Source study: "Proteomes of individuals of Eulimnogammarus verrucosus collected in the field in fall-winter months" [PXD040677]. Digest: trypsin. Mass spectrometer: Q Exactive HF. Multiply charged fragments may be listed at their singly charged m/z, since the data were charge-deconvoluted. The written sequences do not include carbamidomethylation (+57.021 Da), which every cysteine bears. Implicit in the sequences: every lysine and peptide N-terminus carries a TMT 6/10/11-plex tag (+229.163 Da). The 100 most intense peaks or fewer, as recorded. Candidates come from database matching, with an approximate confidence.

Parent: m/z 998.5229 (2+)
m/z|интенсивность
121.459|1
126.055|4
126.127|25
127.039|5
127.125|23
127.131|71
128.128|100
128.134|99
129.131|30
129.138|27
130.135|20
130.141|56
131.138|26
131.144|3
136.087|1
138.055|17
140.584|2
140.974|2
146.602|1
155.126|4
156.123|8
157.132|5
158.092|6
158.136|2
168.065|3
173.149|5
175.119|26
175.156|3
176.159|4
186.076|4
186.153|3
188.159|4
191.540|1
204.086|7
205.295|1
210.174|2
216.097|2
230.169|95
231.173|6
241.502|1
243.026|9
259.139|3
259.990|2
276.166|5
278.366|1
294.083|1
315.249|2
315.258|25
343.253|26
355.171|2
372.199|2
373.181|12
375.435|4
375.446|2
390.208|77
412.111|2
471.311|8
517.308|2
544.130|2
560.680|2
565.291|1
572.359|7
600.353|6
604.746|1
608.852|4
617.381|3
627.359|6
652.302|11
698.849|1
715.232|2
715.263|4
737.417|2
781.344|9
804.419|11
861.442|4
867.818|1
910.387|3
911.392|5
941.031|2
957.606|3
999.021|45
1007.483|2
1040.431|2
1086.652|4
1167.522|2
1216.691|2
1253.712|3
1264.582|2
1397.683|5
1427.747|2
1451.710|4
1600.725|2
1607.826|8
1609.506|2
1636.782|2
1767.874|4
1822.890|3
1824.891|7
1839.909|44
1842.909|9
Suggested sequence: IQEKEEEFDNTR, probability 0.99
Calculated monoisotopic mass: 1995.0315 Da; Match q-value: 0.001
Fragment annotation: 126.13 [tag reporter]; 127.13 [tag reporter]; 127.13 [tag reporter]; 128.13 [tag reporter]; 128.13 [tag reporter]; 129.13 [tag reporter]; 129.14 [tag reporter]; 130.14 [tag reporter]; 130.14 [tag reporter]; 131.14 [tag reporter]; 131.14 [tag reporter]; 158.09 [y1-NH3]; 175.12 [y1]; 230.17 [whole tag]; 231.17 [whole tag isotope]; 259.14 [y2-NH3]; 276.17 [y2]; 315.26 [a1]; 343.25 [b1]; 372.20 [y3-H2O]; 373.18 [y3-NH3]; 390.21 [y3]; 471.31 [b2]; 572.36 [a3]; 600.35 [b3]; 652.30 [y5]; 698.85 [y9(2+)]; 781.34 [y6]; 910.39 [y7]; 957.61 [b4]; 1086.65 [b5]